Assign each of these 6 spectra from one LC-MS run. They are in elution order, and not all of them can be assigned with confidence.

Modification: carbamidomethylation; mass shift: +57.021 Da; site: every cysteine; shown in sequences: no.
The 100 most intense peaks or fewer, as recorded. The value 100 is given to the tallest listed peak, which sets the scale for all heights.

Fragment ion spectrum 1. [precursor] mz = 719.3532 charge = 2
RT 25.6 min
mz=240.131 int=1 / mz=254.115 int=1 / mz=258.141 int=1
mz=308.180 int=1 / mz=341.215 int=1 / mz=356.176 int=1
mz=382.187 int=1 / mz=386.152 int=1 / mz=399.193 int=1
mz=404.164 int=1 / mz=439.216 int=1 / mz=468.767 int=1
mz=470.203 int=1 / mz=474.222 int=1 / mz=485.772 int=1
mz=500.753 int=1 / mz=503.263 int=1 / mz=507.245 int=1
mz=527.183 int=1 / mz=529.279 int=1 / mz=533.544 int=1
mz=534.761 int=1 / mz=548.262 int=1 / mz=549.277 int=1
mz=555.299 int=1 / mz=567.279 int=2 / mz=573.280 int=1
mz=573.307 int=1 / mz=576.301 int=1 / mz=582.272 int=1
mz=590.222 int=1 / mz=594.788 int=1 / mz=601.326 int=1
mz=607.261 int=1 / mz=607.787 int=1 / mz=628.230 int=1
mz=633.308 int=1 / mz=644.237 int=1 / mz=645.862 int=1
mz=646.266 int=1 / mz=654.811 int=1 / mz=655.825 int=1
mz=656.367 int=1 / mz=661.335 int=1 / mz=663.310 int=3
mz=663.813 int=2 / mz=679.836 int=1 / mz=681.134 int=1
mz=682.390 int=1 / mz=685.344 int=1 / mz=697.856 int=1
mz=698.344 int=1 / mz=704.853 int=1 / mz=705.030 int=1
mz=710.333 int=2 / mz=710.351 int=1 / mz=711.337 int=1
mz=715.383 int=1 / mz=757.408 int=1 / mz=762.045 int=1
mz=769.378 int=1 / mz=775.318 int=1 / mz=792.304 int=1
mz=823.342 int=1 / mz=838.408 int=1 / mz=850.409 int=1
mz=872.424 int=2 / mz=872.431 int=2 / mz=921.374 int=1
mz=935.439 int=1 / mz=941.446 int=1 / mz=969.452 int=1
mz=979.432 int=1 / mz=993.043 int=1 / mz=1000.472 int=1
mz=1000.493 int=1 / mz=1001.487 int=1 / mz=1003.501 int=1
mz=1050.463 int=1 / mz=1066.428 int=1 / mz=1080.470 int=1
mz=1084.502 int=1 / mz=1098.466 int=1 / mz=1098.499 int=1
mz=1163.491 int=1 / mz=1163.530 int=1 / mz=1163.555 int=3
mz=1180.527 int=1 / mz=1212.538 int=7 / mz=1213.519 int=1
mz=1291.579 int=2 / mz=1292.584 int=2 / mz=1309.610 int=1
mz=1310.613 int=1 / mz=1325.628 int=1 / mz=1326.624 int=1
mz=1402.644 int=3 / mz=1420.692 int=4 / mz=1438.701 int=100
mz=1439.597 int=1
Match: no confident match

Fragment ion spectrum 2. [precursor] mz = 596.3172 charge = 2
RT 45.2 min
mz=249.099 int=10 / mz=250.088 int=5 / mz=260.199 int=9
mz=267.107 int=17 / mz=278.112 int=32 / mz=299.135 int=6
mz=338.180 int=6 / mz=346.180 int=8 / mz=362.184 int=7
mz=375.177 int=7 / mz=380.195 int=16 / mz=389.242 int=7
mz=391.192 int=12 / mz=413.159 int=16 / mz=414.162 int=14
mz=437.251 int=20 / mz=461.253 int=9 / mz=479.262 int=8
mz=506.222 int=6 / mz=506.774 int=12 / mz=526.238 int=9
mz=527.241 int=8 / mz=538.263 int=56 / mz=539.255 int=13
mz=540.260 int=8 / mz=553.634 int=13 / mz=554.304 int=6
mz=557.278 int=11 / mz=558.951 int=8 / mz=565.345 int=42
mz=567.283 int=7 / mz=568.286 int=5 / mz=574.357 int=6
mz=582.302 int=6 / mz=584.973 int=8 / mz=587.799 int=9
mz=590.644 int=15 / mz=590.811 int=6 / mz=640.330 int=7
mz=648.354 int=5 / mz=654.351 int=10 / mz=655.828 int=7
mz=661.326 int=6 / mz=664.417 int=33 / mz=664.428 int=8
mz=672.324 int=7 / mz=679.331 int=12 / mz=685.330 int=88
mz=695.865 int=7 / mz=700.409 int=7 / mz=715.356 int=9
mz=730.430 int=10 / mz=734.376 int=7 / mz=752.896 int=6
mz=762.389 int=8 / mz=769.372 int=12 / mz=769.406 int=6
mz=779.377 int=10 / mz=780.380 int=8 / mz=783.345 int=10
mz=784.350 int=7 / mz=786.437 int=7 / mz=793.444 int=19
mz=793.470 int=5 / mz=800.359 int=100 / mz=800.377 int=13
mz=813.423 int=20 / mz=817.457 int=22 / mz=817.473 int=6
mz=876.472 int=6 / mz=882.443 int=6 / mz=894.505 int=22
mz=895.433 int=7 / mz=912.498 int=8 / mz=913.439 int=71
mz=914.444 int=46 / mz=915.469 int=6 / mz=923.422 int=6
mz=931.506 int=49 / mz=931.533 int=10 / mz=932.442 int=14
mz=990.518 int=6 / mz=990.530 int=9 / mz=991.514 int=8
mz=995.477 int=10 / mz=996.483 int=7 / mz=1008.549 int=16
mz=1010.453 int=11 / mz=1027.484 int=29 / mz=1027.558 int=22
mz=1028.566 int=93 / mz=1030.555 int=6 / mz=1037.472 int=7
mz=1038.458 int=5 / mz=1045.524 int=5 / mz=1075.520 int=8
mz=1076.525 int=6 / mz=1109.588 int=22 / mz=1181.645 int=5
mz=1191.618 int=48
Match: YPNSDILEIK (very likely)
Cleavages seen: 7 of 9
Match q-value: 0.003
Residues whose order the peaks leave open: D5-L7
Marked peaks:
| m/z | ion |
|---|---|
| 260.199 | y2 |
| 389.242 | y3 |
| 587.799 | precursor-NH3^2 |
| 730.430 | y6 |
| 817.473 | y7 |
| 931.506 | y8 |
| 932.442 | b8 |
| 1028.566 | y9 |
| 1045.524 | b9 |

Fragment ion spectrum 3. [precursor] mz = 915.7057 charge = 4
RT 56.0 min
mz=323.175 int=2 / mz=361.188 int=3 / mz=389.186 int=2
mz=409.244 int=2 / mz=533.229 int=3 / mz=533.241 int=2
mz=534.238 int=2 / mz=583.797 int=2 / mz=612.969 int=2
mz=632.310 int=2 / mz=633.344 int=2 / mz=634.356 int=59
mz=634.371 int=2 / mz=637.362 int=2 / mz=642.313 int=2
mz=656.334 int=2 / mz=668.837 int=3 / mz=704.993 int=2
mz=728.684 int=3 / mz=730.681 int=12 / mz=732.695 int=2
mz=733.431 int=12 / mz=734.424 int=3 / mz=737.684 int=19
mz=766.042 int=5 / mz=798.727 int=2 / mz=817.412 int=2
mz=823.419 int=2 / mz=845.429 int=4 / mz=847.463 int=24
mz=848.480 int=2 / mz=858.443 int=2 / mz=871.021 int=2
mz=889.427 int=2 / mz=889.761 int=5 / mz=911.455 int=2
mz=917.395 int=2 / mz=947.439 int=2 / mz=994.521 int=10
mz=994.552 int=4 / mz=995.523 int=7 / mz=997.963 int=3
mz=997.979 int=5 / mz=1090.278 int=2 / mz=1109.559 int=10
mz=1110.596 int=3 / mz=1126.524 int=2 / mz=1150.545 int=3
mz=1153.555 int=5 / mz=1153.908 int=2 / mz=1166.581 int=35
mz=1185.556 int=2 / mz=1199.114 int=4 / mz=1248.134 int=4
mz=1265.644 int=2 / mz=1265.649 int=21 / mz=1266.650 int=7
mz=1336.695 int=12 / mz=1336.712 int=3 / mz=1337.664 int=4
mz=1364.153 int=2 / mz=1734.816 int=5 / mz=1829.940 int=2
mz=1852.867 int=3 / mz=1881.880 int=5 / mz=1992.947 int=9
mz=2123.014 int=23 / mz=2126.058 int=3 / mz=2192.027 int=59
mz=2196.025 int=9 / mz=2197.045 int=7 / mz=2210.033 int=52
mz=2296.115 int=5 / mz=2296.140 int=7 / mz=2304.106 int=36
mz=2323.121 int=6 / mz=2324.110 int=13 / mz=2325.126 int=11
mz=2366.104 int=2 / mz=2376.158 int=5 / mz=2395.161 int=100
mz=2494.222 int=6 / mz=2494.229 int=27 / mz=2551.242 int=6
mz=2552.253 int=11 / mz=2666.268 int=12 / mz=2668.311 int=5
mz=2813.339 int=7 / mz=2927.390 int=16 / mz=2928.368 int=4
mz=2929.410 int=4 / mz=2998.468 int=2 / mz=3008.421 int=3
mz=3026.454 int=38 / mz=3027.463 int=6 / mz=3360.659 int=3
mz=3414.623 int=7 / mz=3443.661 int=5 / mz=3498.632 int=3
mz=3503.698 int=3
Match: VTVN[Deamidated]GVSQEVSHSHASNFLESIAVGDFNVPAGYVK (toss-up); alternatively VTVNGVSQEVSHSHASN[Deamidated]FLESIAVGDFNVPAGYVK (long shot); alternatively VTVNGVSQ[Deamidated]EVSHSHASNFLESIAVGDFNVPAGYVK (long shot)
Protein match: DUF3472 domain-containing protein (D1632_14290, A0A3M7LB49)
Marked peaks for the first candidate:
| m/z | ion |
|---|---|
| 361.188 | int. FNV |
| 409.244 | y3 |
| 583.797 | y11^2 |
| 634.356 | y6 |
| 668.837 | y13^2 |
| 733.431 | y7 |
| 737.684 | b21^3 |
| 847.463 | y8 |
| 889.427 | b26^3 |
| 889.761 | b26^3 iso1 |
| 911.455 | precursor-NH3^4 |
| 994.521 | y9 |
| 995.523 | y9 iso1 |
| 997.979 | b19^2 |
| 1109.559 | y10 |
| 1153.555 | b22-H2O^2 |
| 1153.908 | y33^3 |
| 1166.581 | y11 |
| 1265.649 | y12 |
| 1266.650 | y12 iso1 |
| 1336.695 | y13 |
| 1734.816 | b17 |
| 1881.880 | b18 |
| 2296.115 | a22 |
| 2324.110 | b22 |
| 2325.126 | b22 iso1 |
| 2395.161 | b23 |
| 2494.222 | b24 |
| 2551.242 | b25 |
| 2552.253 | b25 iso1 |
| 2666.268 | b26 |
| 2813.339 | b27 |
| 2927.390 | b28 |
| 2998.468 | a29 |
| 3008.421 | b29-H2O |
| 3026.454 | b29 |
| 3027.463 | b29 iso1 |
| 3360.659 | y32 |
| 3414.623 | b33 |

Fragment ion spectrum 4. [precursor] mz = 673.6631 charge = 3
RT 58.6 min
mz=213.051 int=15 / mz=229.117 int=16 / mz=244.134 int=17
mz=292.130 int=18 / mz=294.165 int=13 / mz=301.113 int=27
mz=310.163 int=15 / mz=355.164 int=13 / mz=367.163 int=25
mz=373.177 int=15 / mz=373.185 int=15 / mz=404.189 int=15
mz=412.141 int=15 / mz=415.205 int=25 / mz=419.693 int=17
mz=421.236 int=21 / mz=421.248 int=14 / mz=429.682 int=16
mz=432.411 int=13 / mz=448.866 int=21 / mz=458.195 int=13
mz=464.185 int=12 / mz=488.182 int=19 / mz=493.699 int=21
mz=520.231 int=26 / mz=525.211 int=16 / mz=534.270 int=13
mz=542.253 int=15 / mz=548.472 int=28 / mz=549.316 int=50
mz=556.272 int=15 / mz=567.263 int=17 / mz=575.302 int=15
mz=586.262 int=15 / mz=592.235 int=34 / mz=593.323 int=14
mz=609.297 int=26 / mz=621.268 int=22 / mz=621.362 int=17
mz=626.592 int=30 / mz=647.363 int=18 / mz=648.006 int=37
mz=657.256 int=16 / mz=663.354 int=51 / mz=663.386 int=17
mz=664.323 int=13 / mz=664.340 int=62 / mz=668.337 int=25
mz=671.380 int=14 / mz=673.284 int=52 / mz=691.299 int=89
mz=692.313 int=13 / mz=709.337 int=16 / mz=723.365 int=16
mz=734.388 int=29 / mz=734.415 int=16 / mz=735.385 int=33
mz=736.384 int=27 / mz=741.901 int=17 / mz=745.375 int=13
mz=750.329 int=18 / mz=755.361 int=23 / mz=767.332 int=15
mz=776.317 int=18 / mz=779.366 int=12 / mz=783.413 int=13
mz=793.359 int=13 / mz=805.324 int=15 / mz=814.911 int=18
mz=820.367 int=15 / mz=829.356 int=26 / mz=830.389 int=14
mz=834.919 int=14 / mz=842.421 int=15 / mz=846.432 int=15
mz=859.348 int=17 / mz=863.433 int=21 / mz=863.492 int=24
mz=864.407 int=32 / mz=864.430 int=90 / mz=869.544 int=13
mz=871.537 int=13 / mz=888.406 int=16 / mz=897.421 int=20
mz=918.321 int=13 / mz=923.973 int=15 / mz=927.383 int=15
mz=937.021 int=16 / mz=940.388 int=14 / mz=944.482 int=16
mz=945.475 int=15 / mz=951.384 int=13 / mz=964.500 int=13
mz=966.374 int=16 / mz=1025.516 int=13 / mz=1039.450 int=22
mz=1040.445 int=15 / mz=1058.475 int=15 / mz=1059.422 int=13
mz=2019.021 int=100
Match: NDAYQVFFAVEAN[Deamidated]GAFVR (likely); alternatively NDAYQVFFAVEANGAFVR with an M+1 precursor (long shot)
Marked peaks for the first candidate:
| m/z | ion |
|---|---|
| 213.051 | b2-NH3 |
| 301.113 | b3 |
| 421.248 | y3 |
| 464.185 | b4 |
| 549.316 | y5 |
| 592.235 | b5 |
| 664.340 | y6 |
| 691.299 | b6 |
| 735.385 | y7 |
| 736.384 | y7 iso1 |
| 820.367 | b7-H2O |
| 864.430 | y8 |
| 1039.450 | b9-NH3 |
| 1040.445 | b9-NH3 iso1 |

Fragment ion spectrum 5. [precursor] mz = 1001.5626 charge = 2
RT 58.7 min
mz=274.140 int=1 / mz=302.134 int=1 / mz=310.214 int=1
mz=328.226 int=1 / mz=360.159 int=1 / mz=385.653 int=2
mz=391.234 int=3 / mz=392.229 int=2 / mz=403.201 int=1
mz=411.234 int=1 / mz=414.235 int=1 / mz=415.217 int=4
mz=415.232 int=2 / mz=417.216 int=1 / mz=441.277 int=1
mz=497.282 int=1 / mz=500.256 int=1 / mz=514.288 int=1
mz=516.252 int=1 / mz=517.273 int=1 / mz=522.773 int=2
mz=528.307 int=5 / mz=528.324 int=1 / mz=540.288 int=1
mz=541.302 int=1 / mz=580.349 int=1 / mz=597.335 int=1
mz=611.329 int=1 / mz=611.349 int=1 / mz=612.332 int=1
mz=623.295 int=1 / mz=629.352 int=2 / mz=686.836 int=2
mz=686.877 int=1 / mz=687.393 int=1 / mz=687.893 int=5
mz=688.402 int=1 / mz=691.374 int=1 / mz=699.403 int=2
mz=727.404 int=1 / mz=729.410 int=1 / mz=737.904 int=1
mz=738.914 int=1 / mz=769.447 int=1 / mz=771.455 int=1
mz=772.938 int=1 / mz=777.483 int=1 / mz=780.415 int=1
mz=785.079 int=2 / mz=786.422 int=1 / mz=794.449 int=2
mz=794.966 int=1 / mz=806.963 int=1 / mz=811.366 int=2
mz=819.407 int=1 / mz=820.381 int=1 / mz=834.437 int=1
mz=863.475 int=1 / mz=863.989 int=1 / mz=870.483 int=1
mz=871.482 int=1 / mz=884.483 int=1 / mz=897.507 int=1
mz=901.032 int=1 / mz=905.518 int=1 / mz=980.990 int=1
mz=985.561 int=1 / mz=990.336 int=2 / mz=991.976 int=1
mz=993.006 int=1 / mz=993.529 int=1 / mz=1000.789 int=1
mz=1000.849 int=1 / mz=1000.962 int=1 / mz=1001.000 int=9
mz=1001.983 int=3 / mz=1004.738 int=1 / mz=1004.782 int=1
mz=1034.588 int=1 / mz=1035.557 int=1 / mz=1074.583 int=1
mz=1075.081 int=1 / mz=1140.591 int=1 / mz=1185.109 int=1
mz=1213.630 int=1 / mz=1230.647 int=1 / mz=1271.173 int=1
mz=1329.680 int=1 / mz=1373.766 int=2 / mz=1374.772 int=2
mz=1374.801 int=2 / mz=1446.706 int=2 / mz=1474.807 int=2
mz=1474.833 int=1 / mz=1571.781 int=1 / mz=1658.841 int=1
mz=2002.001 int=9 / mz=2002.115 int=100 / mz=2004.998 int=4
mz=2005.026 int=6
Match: SDVIITPTITKDIVN[Deamidated]IMK (long shot)
Marked peaks:
| m/z | ion |
|---|---|
| 274.140 | a3 |
| 302.134 | b3 |
| 391.234 | y3 |
| 415.217 | b4 |
| 528.307 | b5 |
| 611.349 | b6-H2O |
| 629.352 | b6 |
| 687.393 | y12^2 |
| 699.403 | b13^2 |
| 729.410 | y13-NH3^2 |
| 737.904 | y13^2 |
| 794.449 | y14^2 |
| 1373.766 | y12 |
| 1374.772 | y12 iso1 |
| 1474.807 | y13 |
| 2002.115 | precursor |

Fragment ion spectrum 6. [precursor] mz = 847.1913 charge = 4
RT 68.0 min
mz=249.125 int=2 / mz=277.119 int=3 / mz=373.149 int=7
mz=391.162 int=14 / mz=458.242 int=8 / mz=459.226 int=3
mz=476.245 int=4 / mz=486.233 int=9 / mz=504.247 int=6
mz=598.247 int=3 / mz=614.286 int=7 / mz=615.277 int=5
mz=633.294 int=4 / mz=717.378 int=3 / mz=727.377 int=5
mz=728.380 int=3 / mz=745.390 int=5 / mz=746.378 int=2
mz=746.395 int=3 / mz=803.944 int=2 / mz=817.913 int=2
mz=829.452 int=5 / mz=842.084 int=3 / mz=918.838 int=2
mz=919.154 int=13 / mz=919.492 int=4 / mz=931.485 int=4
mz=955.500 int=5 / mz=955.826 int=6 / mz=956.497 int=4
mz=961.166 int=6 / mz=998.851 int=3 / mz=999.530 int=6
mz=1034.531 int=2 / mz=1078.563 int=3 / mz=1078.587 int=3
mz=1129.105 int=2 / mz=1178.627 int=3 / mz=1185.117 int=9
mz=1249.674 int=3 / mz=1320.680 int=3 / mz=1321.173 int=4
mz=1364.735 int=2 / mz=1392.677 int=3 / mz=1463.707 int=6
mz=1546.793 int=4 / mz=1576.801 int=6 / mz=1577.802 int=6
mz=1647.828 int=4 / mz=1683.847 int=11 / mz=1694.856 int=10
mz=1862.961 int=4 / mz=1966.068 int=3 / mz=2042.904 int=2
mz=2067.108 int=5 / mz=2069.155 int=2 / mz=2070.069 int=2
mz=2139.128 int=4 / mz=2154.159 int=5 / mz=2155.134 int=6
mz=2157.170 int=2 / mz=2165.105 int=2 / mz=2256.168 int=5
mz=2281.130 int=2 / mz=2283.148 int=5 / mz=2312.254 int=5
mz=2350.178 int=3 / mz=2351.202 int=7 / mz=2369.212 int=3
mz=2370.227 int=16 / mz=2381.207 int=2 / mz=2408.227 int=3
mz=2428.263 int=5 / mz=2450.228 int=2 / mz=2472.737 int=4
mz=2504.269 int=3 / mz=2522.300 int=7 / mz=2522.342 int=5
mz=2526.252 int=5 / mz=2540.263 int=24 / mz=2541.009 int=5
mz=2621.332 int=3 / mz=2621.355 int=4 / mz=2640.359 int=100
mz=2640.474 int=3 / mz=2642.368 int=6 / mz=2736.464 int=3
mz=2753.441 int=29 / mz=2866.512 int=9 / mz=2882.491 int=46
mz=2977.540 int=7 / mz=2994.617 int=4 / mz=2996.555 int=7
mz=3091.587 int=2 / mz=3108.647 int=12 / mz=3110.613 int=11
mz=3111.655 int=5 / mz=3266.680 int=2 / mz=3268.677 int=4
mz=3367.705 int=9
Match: EFNIQIPDDQAEKITTVGHAIAYIEEVVNK with an M+1 precursor (very likely)
Cleavages seen: 7 of 29
Protein match: Acyl carrier protein (acpP, A0A3M7TKA1)
Residues whose order the peaks leave open: E1-F2, P7-D8, D9-I24, E25-K30
Marked peaks:
| m/z | ion |
|---|---|
| 249.125 | a2 |
| 277.119 | b2 |
| 373.149 | b3-H2O |
| 391.162 | b3 |
| 486.233 | b4-H2O |
| 504.247 | b4 |
| 615.277 | b5-NH3 |
| 717.378 | y6 |
| 727.377 | b6-H2O |
| 728.380 | b6-H2O iso1 |
| 745.390 | b6 |
| 746.395 | b6 iso1 |
| 961.166 | y26^3 |
| 1320.680 | y24^2 |
| 1321.173 | y24^2 iso1 |
| 2428.263 | y22 |
| 2526.252 | y23-NH3 |
| 2640.359 | y24 |
| 2753.441 | y25 |
| 2977.540 | y27-NH3 |
| 2994.617 | y27 |
| 3091.587 | y28-NH3 |
| 3108.647 | y28 |

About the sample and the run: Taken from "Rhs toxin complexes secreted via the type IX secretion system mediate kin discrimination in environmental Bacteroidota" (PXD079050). Derived from Chryseobacterium nematophagum. Experimental condition: material: culture supernatant (secreted proteins); genotype: wild type; time: overnight culture; extract: TCA precipitation. Proteins were proteolysed with trypsin. Instrument | timsTOF HT.